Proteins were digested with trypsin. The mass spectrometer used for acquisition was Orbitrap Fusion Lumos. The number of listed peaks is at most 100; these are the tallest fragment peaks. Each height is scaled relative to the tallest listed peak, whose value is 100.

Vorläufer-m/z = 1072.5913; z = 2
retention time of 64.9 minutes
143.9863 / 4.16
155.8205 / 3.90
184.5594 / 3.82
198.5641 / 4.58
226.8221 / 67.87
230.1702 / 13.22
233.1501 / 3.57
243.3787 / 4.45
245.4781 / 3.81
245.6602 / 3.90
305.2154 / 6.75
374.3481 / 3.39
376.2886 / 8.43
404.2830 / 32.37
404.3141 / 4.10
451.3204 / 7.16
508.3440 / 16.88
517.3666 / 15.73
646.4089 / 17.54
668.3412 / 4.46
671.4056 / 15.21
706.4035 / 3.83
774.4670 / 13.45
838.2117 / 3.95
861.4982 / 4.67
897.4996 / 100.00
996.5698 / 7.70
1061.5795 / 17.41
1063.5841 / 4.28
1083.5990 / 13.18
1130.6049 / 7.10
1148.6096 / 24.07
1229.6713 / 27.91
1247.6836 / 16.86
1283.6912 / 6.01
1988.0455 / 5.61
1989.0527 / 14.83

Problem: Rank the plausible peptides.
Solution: [TMTpro]-VLEQSAESVPEYGK[TMTpro]
Estimated probability: 0.99

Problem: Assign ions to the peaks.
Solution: 305.2154 is whole tag; 376.2886 is a1; 404.2830 is b1; 451.3204 is y1; 508.3440 is y2; 517.3666 is b2; 646.4089 is b3; 671.4056 is y3; 774.4670 is b4; 861.4982 is b5; 897.4996 is y5; 996.5698 is y6; 1061.5795 is b7; 1063.5841 is parent-H2O++; 1083.5990 is y7; 1130.6049 is b8-H2O; 1148.6096 is b8; 1229.6713 is b9-H2O; 1247.6836 is b9; 1283.6912 is y9

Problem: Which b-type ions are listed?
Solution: b1, b2, b3, b4, b5, b7, b8 and b9.